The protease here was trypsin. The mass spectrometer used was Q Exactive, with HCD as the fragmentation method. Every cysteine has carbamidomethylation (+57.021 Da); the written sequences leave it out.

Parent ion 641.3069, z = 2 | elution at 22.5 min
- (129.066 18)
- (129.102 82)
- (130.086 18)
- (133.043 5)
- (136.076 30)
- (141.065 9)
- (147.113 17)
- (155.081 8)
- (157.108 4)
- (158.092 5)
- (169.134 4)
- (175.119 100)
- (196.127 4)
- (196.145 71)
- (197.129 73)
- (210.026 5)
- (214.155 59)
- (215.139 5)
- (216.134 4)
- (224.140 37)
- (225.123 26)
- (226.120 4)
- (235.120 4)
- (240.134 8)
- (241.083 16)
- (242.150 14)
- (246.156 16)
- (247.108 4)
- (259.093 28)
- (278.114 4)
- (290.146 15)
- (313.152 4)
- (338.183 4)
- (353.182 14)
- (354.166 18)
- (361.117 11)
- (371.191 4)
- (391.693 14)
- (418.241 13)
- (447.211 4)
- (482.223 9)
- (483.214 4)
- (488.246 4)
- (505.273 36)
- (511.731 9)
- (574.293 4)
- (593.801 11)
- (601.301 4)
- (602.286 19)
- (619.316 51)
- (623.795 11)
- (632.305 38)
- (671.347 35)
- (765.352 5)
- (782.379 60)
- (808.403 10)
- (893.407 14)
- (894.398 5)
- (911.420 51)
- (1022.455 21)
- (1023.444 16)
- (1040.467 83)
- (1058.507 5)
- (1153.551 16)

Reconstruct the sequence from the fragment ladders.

For precursor m/z 641.3069 and charge 2+: neutral mass 1280.599 Da.

Reading the y ions from the C-terminus, with water plus a proton (19.018) as the start:
y1 175.119: +156.101 = R
y2 290.146: +115.027 = D
y3 418.241: +128.095 = K
y4 505.273: +87.032 = S
y5 619.316: +114.043 = N
y6 782.379: +163.063 = Y
y7 911.420: +129.041 = E
y8 1040.467: +129.047 = E
y9 1153.551: +113.084 = L/I
Delta mass, final y ion to intact peptide (MH+): 128.06 = Q

Here is the b series, read from the N-terminus and starting from a proton (1.007):
b2 242.150: +241.143 = a mass that would fit L/I + Q
b3 371.191: +129.041 = E

Assigned peptide QLEEYNSKDR, theoretical mass 1280.600 Da. Caveat: nothing in these steps tells L from I.

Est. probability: 0.99
Assigned peaks:
- imm(Y), 136.076
- y_1-H2O, 157.108
- y_1-NH3, 158.092
- y_1, 175.119
- a_2, 214.155
- internal SK, 216.134
- b_2-H2O, 224.140
- b_2-NH3, 225.123
- internal EE-H2O, 241.083
- b_2, 242.150
- internal EE, 259.093
- internal YN, 278.114
- y_2, 290.146
- b_3-H2O, 353.182
- b_3-NH3, 354.166
- b_3, 371.191
- y_6++, 391.693
- y_3, 418.241
- y_7-H2O++, 447.211
- b_4-H2O, 482.223
- b_4-NH3, 483.214
- y_4-NH3, 488.246
- y_4, 505.273
- y_8-H2O++, 511.731
- y_5-H2O, 601.301
- y_5-NH3, 602.286
- y_5, 619.316
- precursor-H2O++, 632.305
- y_6-NH3, 765.352
- y_6, 782.379
- y_7-H2O, 893.407
- y_7-NH3, 894.398
- y_7, 911.420
- y_8-H2O, 1022.455
- y_8-NH3, 1023.444
- y_8, 1040.467
- y_9, 1153.551